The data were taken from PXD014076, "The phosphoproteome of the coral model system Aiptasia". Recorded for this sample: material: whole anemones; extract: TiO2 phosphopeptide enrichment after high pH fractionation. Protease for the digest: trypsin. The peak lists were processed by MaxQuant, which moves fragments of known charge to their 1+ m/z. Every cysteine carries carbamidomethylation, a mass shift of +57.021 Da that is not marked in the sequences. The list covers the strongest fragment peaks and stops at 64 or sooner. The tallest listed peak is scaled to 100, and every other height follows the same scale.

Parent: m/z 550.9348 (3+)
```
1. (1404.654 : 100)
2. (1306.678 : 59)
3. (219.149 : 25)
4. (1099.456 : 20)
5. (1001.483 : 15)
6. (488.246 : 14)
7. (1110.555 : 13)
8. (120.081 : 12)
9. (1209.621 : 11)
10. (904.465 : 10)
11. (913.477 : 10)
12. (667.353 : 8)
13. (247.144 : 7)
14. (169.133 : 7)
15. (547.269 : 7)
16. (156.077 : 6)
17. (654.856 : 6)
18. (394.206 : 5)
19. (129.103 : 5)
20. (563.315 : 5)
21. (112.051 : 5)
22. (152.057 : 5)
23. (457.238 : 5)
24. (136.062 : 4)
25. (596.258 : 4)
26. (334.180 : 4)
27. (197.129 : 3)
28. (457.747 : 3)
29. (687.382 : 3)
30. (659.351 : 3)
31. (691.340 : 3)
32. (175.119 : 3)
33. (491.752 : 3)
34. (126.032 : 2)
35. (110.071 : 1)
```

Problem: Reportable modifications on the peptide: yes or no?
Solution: Yes: phosphorylation on S6.

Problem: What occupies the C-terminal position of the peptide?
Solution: Arginine [R].

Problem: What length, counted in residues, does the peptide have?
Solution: The peptide is 14 residues long.

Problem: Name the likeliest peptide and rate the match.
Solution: FVPVQS[Phospho]PEAKPSER
Estimated probability: 99%

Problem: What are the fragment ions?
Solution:
1404.654: y12
1306.678: y12-H3PO4
219.149: a2
488.246: y4
1110.555: y10-H3PO4
120.081: immonium F
1209.621: y11-H3PO4
913.477: y8
247.144: b2
169.133: int(VP-CO)
457.238: y8^2+
596.258: y10-NH3^2+
197.129: int(VP)
687.382: y6
175.119: y1
491.752: y9-H3PO4^2+

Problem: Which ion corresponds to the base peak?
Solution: m/z: 1404.654 | Ion: y12 | Description: the last 12 residues (PVQSPEAKPSER), charge 1+

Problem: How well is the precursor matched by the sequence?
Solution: The deviation from the calculated m/z of 550.9344 is +0.7 ppm.

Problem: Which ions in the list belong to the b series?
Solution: b2.

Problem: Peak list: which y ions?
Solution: y1, y4, y6, y8 and y12.